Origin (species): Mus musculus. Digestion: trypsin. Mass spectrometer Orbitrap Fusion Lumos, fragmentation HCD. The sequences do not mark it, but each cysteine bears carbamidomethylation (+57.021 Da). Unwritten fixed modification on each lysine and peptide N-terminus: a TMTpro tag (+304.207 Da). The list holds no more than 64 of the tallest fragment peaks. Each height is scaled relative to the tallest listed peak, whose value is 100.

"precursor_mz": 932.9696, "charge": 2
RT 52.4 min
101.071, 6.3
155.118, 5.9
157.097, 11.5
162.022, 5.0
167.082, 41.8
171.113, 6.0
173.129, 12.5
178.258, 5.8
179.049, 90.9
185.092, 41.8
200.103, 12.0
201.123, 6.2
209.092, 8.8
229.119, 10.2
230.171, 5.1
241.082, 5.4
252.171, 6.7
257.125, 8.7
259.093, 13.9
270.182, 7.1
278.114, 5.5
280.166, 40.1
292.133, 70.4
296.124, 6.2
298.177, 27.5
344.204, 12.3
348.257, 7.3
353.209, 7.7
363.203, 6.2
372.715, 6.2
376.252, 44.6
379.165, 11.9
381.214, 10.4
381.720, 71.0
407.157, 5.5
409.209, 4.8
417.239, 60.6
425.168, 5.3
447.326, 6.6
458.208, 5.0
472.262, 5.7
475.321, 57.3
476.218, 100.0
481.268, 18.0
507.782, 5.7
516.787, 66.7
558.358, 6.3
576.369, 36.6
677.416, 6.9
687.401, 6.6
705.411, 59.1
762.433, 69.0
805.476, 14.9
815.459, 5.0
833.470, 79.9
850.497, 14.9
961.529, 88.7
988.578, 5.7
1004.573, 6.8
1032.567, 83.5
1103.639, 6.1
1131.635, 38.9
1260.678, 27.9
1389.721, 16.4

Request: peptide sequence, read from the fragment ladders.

Converting the precursor at m/z 932.9696 (2+) to neutral mass gives 1863.925 Da.

y ladder (C-terminus first), start = water + proton (19.018):
y1 179.049: +160.031 = C(+57.02)
y2 292.133: +113.084 = L/I
y3 379.165: +87.032 = S
y4 476.218: +97.053 = P
Gap from the last y ion to MH+: 1388.71 = a gap, not read here

The b series is read from the N-terminus and starts from a proton (1.007):
b1 376.252: +375.245 = A with the terminal +304.21
b2 475.321: +99.069 = V
b3 576.369: +101.048 = T
b4 705.411: +129.042 = E
b5 762.433: +57.022 = G
b6 833.470: +71.037 = A
b7 961.529: +128.059 = Q
b8 1032.567: +71.038 = A
b9 1131.635: +99.068 = V
b10 1260.678: +129.043 = E
b11 1389.721: +129.043 = E

So the match is AVTEGAQAVEEPSIC, and its mass works out to 1863.921 Da. The steps do not tell L from I, so the letters chosen there are not shown by the ladders.

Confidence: very strong, 99%
Marked peaks: immonium Q (101.07) | int PS-CO (157.10) | int PS-H2O (167.08) | int AV (171.11) | int VT-CO (173.13) | y1 (179.05) | int PS (185.09) | int AQ (200.10) | int VT (201.12) | int VE (229.12) | int EE-H2O (241.08) | int GAQ (257.13) | int EE (259.09) | int PSI-H2O (280.17) | y2 (292.13) | int PSI (298.18) | a1 (348.26) | b1 (376.25) | y3 (379.17) | a2 (447.33) | y4-H2O (458.21) | b2 (475.32) | y4 (476.22) | b3-H2O (558.36) | b3 (576.37) | a4 (677.42) | b4-H2O (687.40) | b4 (705.41) | b5 (762.43) | a6 (805.48) | b6-H2O (815.46) | b6 (833.47) | b7 (961.53) | a8 (1004.57) | b8 (1032.57) | a9 (1103.64) | b9 (1131.64) | b10 (1260.68) | b11 (1389.72)